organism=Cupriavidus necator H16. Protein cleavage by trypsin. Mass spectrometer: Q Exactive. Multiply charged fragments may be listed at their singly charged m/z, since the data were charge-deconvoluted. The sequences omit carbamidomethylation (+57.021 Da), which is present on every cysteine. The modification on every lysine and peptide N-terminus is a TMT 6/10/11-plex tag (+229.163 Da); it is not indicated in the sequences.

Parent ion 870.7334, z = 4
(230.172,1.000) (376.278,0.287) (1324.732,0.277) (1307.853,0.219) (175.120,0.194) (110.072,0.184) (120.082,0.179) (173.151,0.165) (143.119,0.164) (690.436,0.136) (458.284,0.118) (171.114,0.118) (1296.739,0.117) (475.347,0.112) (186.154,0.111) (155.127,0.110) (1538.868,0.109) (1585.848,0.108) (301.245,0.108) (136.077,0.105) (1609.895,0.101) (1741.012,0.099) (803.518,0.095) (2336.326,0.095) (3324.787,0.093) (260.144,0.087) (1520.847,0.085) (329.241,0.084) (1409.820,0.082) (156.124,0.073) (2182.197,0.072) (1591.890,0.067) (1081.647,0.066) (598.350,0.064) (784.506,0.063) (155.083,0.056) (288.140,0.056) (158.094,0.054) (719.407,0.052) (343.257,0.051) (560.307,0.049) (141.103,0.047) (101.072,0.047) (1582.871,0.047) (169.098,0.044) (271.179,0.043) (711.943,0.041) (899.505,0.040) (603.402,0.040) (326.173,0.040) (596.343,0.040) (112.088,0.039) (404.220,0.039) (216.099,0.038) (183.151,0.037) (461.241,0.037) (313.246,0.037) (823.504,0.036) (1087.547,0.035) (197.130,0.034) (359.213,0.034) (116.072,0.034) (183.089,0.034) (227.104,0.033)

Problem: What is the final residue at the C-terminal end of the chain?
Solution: Lysine (K).

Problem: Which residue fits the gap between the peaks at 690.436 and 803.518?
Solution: For a gap of 113.082, the match is leucine or isoleucine (L/I), with residue mass 113.084.

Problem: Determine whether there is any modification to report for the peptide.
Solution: No modification to report.

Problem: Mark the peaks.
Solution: [(376.28, "y1"), (475.35, "y2"), (603.40, "y3"), (690.44, "y4"), (803.52, "y5"), (1307.85, "y7"), (711.94, "y8^2+"), (329.24, "b1"), (458.28, "b2"), (1081.65, "b5"), (598.35, "b6^2+"), (1324.73, "b7"), (719.41, "b8^2+"), (1538.87, "b9"), (1609.90, "b10"), (1520.85, "b9-H2O"), (1591.89, "b10-H2O"), (301.25, "a1"), (1296.74, "a7"), (101.07, "Q immonium"), (110.07, "H immonium"), (120.08, "F immonium"), (230.17, "cleaved tag")]

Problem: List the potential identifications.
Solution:
- VEHKENELTAFADDDFKLSQVK - confident, 99%

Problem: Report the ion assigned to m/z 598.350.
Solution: Ion: b6^2+. m/z: 598.350. Corresponds to the first 6 residues (VEHKEN), charge 2+.

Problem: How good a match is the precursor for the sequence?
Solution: The deviation from the calculated m/z of 870.7353 is -2.1 ppm.